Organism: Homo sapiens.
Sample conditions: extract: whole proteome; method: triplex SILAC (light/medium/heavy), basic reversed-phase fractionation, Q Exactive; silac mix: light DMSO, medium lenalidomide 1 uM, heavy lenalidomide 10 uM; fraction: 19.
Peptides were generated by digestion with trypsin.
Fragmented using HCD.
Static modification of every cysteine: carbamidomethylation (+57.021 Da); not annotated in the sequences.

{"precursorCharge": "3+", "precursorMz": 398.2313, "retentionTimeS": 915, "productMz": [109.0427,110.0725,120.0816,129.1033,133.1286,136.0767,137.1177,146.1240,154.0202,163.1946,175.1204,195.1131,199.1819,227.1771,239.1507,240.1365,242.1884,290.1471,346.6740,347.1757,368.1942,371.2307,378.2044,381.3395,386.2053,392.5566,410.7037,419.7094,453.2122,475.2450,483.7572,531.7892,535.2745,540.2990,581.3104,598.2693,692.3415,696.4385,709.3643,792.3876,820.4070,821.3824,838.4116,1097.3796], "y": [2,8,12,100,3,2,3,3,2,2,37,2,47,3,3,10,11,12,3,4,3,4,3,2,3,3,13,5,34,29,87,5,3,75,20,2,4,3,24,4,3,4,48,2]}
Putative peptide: LLKEQKYDR
Confidence: confident
Lower-ranked matches: none
Molecular formula: C53H89N15O16 | Calculated monoisotopic mass: 1191.6612 Da | Mass error: +9.1 ppm | Intensity explained: 73% | From protein: NEDD8-activating enzyme E1 regulatory subunit (NAE1, Q13564) | Order taken from the database: none
Marked peaks:
- 175.1204: y1
- 290.1471: y2
- 453.2122: y3
- 581.3104: y4
- 709.3643: y5
- 838.4116: y6
- 419.7094: y6 2+
- 483.7572: y7 2+
- 540.2990: y8 2+
- 227.1771: b2
- 692.3415: y5-NH3
- 346.6740: y5-NH3 2+
- 820.4070: y6-H2O
- 821.3824: y6-NH3
- 410.7037: y6-H2O 2+
- 475.2450: y7-NH3 2+
- 531.7892: y8-NH3 2+
- 199.1819: a2
- 392.5566: precursor-NH3 3+
- 242.1884: int. LK
- 368.1942: int. KEQ-H2O
- 371.2307: int. LKE
- 386.2053: int. KEQ
- 136.0767: Y immonium